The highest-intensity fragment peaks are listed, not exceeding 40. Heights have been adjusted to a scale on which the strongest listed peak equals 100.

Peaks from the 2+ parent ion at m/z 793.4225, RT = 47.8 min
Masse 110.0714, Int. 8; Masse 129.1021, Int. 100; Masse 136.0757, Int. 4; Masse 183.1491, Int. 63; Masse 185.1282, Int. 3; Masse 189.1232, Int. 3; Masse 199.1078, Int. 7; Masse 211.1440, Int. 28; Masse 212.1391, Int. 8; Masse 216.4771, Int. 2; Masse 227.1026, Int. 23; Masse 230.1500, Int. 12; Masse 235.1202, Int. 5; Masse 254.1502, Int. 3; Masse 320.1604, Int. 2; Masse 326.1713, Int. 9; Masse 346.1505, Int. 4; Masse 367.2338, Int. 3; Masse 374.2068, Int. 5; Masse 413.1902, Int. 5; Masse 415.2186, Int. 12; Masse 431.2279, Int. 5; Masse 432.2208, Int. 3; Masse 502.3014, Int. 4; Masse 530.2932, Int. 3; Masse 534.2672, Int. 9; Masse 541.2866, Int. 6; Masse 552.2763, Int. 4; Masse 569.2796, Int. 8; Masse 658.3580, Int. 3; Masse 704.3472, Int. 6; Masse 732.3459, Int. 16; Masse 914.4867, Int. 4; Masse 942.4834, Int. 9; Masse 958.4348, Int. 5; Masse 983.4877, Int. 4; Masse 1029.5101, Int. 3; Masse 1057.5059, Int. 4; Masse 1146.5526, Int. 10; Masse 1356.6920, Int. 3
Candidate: TKPIYGVQFHPEVA - probable, 90%
Calculated monoisotopic mass: 1584.8300 Da; Precursor mass error: +0.3 ppm; Explained intensity: 18%; Cleavages seen: 6 of 13; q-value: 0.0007; Taxon: Methanocaldococcus jannaschii
Annotated peaks: 110.0714 is Imm-H; 136.0757 is Imm-Y; 189.1232 is y2; 212.1391 is b2-H2O; 230.1500 is b2; 415.2186 is y4; 534.2672 is y5-H2O; 552.2763 is y5; 983.4877 is y9; 1146.5526 is y10; 1356.6920 is y12

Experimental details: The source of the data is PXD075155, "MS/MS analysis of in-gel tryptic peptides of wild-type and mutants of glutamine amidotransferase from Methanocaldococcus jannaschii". The specimen is from Methanocaldococcus jannaschii. Conditions of this sample: material: purified recombinant glutamine amidotransferase, in-gel tryptic peptides; genotype: D110N substitution. Protein cleavage by trypsin. Measured on Q Exactive HF.